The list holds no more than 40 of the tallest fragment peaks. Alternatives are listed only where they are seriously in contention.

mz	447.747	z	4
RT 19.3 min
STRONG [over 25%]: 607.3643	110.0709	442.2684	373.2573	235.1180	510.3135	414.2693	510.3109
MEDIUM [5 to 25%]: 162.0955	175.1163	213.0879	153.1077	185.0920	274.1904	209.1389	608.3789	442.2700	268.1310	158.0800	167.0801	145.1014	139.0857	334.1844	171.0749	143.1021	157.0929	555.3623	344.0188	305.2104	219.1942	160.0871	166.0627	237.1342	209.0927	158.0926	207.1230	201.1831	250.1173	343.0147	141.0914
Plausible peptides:
1. [+304.2054]-HLPSTEPDPHVVR | very strong
Molecular formula: C72[13C]7H126N23[15N]O23; Matched intensity: 61%; Bond coverage: 7 of 12; Order not shown by the fragments: P3-D8
Matched peaks: 110.0709 imm. H, 158.0926 y1-NH3, 167.0801 int. PS-H2O, 175.1163 y1, 185.0920 int. PS, 207.1230 int. PH-CO, 209.1389 int. HV-CO, 213.0879 int. PD, 235.1180 int. PH, 237.1342 int. HV, 274.1904 y2, 305.2104 tag ion, 334.1844 int. PHV, 373.2573 y3, 414.2693 a1, 442.2700 b1, 510.3135 y4, 555.3623 b2, 607.3643 y5

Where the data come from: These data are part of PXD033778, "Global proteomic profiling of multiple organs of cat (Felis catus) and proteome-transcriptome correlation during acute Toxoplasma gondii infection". The sample was sourced from Felis catus. The sample: time: 7 days post-infection. Proteins were subjected to digestion with trypsin. Data were collected on TripleTOF 5600.